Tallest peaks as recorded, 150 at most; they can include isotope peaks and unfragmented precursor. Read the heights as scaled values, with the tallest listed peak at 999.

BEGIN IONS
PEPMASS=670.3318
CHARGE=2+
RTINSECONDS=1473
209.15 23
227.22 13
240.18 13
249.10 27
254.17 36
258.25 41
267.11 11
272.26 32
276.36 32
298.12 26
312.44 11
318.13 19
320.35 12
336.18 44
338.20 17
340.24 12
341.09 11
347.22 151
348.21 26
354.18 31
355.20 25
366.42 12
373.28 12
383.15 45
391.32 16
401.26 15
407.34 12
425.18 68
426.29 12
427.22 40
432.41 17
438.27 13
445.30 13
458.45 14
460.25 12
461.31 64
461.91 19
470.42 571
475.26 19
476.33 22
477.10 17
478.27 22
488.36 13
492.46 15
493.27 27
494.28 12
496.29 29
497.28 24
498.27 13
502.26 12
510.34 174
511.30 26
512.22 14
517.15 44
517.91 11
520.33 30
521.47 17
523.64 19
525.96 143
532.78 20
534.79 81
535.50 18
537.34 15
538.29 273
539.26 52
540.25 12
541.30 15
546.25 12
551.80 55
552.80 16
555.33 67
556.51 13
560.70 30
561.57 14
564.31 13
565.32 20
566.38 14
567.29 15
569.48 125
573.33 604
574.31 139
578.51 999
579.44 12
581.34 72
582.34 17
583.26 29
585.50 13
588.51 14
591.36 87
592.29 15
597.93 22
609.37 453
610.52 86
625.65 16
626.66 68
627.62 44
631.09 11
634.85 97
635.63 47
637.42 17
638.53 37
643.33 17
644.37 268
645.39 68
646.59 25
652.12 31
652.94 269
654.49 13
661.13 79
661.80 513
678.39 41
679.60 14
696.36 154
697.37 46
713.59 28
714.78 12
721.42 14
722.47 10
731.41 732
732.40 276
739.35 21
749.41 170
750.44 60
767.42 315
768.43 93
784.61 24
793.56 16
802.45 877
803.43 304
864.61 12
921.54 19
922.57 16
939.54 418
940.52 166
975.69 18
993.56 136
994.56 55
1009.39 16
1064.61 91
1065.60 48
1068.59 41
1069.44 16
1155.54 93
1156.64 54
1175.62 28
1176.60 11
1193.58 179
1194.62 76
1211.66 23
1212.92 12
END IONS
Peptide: ALSEHASAPEAEK - 0.99
Monoisotopic mass: 1338.6416 Da; Precursor error: +5.6 ppm; Matched intensity: 81%; Bond coverage: 12 of 12; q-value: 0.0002; Protein match: Chaperone protein DnaK (dnaK, A0A1E7YMD0); Species: Acidithiobacillus caldus; Neutral mass: 1338.649 Da
Explained peaks: 347.22: y3 | 476.33: y4 | 573.33: y5 | 644.37: y6 | 731.41: y7 | 802.45: y8 | 939.54: y9 | 470.42: y9^2 | 1068.59: y10 | 534.79: y10^2 | 1155.54: y11 | 578.51: y11^2 | 634.85: y12^2 | 272.26: b3 | 538.29: b5 | 609.37: b6 | 696.36: b7 | 767.42: b8 | 993.56: b10 | 1064.61: b11 | 1193.58: b12 | 258.25: y2-H2O | 555.33: y5-H2O | 525.96: y10-H2O^2 | 569.48: y11-H2O^2 | 254.17: b3-H2O | 383.15: b4-H2O | 520.33: b5-H2O | 591.36: b6-H2O | 678.39: b7-H2O | 749.41: b8-H2O | 1175.62: b12-H2O | 510.34: a5 | 581.34: a6 | 661.80: prec-H2O^2 | 539.26: b5 M+1 | 556.51: y5-H2O M+1 | 574.31: y5 M+1 | 592.29: b6-H2O M+1 | 610.52: b6 M+1 | 645.39: y6 M+1 | 697.37: b7 M+1 | 732.40: y7 M+1 | 750.44: b8-H2O M+1 | 768.43: b8 M+1 | 803.43: y8 M+1 | 940.52: y9 M+1 | 994.56: b10 M+1 | 1065.60: b11 M+1 | 1069.44: y10 M+1 | 1156.64: y11 M+1 | 1176.60: b12-H2O M+1 | 1194.62: b12 M+1

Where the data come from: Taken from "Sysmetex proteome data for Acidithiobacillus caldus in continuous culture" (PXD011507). Taxonomy: Acidithiobacillus caldus. The sample: strain: DSM 8584; genome: GCF_000175575.2; setting: axenic continuous culture, 38 °C; medium: Mackintosh basal salt medium with 5 mM potassium tetrathionate, pH 2.0. Enzyme: trypsin. Instrument: LTQ Orbitrap Elite (fragmentation by CID). Fragment m/z values are accurate only to about 0.5.